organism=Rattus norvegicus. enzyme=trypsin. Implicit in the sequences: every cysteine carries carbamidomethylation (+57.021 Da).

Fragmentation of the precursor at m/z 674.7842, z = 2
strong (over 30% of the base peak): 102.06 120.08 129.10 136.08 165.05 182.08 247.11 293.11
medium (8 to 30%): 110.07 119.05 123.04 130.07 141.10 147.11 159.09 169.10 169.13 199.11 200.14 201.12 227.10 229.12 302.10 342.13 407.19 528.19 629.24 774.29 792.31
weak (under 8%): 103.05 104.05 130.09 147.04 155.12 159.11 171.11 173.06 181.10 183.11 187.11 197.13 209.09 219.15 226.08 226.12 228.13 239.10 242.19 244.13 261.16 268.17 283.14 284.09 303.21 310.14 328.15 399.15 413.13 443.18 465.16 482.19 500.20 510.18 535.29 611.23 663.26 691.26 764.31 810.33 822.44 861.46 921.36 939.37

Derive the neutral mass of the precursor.
(m/z − 1.00728) × 2 = 1347.554 Da.

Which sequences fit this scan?
TPEDGEYFVEY
How sure: 0.99

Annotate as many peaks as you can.
136.08 (imm. Y); 120.08 (imm. F); 182.08 (y1); 293.11 (y2-18); 102.06 (imm. E); 227.10 (int(PE)); 201.12 (int(VE-28)); 528.19 (int(PEDGE)); 792.31 (b7); 229.12 (int(VE)); 629.24 (b6); 342.13 (int(PED)); 199.11 (b2); 774.29 (b7-18); 302.10 (int(EDG)); 691.26 (int(PEDGEY)); 500.20 (b5); 764.31 (a7); 171.11 (a2); 399.15 (int(PEDG)); 328.15 (b3); 921.36 (b8-18); 209.09 (int(PE-18)); 443.18 (b4); 284.09 (int(EDG-18)); 482.19 (b5-18); 939.37 (b8); 465.16 (int(DGEY)); 611.23 (b6-18); 173.06 (int(DG)); 310.14 (b3-18); 181.10 (b2-18)

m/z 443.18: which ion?
The peak at m/z 443.18 belongs to b4, i.e. the first 4 residues (TPED), charge 1+.

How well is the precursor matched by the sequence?
From the calculated m/z, 674.7826, an error of +2.3 ppm follows.

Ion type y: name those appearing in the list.
y1.